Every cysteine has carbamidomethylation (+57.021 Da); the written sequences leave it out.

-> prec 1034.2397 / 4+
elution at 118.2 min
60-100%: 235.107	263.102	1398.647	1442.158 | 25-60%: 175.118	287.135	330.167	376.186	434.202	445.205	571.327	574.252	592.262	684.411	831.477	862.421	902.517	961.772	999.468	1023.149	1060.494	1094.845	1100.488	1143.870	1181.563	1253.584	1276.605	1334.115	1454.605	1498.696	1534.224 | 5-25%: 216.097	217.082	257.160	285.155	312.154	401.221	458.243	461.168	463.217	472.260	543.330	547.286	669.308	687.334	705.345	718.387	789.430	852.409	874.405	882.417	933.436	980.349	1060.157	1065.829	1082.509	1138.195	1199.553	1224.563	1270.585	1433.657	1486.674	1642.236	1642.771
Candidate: DFLSEIFSQAISEDTSTVRPYPHDGAAVSMNVQNHDR
Posterior probability: 99%
PTMs: none | Chemical formula: C177H269N51O62S | Theoretical neutral mass: 4132.9185 Da | Precursor error: +2.7 ppm | Backbone bonds with an ion: 21 of 36 | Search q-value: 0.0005 | Observed mass: 4132.930 Da
What each peak is:
b2 263.102
y26(2+) 1442.158
a2 235.107
y13 1398.647
y30(3+) 1094.845
b5-18 574.252
y31(3+) 1143.870
y9 1100.488
b3 376.186
y1 175.118
y27(2+) 1498.696
b5 592.262
y32(3+) 1181.563
y23(2+) 1276.605
b4-18 445.205
y27(3+) 999.468
y28(3+) 1023.149
y24(2+) 1334.115
internal-SQA 287.135
y26(3+) 961.772
internal-LSE 330.167
y28(2+) 1534.224
internal-FSQA 434.202
y34(3+) 1253.584
b6 705.345
y10 1199.553
y16(2+) 874.405
internal-SQ 216.097
b4 463.217
internal-SE 217.082
y11 1270.585
y26-17(2+) 1433.657
y19(2+) 1082.509
b6-18 687.334
internal-LSE-18 312.154
y29(3+) 1065.829
y5 669.308
y7 882.417
b7 852.409
y33(3+) 1224.563

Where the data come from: Derived from Arabidopsis thaliana. The study determines the structure and flexibility of the plant TPLATE endocytic complex by integrative structural approaches including crosslinking mass spectrometry. Proteolytic enzyme: trypsin.